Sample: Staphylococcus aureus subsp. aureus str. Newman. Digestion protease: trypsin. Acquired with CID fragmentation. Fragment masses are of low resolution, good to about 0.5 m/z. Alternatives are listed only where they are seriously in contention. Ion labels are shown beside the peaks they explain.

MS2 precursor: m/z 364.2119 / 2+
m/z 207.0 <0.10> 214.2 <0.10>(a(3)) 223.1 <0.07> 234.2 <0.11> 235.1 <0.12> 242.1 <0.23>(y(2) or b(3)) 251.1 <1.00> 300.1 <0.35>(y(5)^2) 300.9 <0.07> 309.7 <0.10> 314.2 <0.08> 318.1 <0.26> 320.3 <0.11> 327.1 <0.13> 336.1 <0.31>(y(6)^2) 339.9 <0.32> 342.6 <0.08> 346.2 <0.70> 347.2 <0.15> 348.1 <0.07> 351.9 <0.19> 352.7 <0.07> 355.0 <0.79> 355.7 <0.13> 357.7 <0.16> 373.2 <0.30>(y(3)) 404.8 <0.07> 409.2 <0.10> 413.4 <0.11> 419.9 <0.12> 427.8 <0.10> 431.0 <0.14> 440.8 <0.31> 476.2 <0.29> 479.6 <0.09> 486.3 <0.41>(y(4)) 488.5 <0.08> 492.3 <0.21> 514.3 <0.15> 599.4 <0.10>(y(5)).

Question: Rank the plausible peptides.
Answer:
1. GALIMGR[Label:13C(6)15N(4)] [98%]

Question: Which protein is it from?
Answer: Amidohydrolase family protein (NWMN_2479, A0A0H3KJ04), residues 137 to 143.

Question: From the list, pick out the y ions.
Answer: y3, y4, y5 and y6.

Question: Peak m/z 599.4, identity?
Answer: mz=599.4; ion=y(5); description=the last 5 residues (LIMGR), charge 1+